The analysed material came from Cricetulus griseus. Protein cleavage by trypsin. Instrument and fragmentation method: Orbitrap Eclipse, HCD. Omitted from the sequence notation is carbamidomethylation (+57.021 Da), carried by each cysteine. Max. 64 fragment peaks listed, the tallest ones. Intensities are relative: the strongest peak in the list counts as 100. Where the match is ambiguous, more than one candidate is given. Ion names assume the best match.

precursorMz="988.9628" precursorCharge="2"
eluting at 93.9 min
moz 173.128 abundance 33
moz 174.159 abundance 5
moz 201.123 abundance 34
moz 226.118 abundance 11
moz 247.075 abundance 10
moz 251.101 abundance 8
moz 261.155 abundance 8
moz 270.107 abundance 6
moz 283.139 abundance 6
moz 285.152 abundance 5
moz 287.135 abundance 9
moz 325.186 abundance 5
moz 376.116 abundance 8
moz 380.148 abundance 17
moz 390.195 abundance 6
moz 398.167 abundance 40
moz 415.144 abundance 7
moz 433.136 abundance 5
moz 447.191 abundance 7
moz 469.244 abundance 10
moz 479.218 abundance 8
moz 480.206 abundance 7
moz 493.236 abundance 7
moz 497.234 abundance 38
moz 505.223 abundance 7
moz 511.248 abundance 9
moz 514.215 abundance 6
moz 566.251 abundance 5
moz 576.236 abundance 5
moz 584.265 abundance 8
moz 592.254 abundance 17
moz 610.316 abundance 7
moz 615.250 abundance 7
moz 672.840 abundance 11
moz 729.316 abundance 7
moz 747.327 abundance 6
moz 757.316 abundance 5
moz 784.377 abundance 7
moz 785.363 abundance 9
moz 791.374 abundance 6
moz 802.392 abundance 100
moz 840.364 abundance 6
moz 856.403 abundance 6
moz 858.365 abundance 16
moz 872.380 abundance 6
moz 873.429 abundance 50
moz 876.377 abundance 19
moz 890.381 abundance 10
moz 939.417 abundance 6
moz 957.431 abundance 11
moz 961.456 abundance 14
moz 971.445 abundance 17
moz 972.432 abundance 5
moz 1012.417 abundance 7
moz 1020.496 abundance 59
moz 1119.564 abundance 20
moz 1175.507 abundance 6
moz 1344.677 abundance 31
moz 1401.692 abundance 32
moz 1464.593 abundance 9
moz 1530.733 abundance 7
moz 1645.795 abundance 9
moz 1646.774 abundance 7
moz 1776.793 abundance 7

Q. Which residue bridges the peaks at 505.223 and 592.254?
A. Measured gap 87.031 versus residue mass 87.032: a match to serine (S).

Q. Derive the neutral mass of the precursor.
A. Taking the proton mass 1.00728 off the m/z and then multiplying by 2 gives 1975.911 Da.

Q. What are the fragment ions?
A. y2 = 261.16, y3 = 390.20, y4 = 505.22, y5 = 592.25, y7 = 802.39, y8 = 873.43, y9 = 1020.50, y10 = 1119.56, y12 = 1344.68, y12++ = 672.84, y13 = 1401.69, y14 = 1530.73, y16 = 1776.79, b2 = 201.12, b4 = 447.19, b5 = 576.24, b8 = 858.37, b9 = 957.43, y7-H2O = 784.38, y7-NH3 = 785.36, y8-NH3 = 856.40, b6-H2O = 615.25, b9-H2O = 939.42, a2 = 173.13, internal PQ = 226.12, internal MD = 247.08, internal GPQ = 283.14, internal PQV = 325.19, internal MDE = 376.12, internal MDEG = 433.14

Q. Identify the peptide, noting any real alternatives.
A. {"TVMDEGPQVFAPLSDENK": 0.99}

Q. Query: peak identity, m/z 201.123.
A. mz=201.123; ion=b2; description=the first 2 residues (TV), charge 1+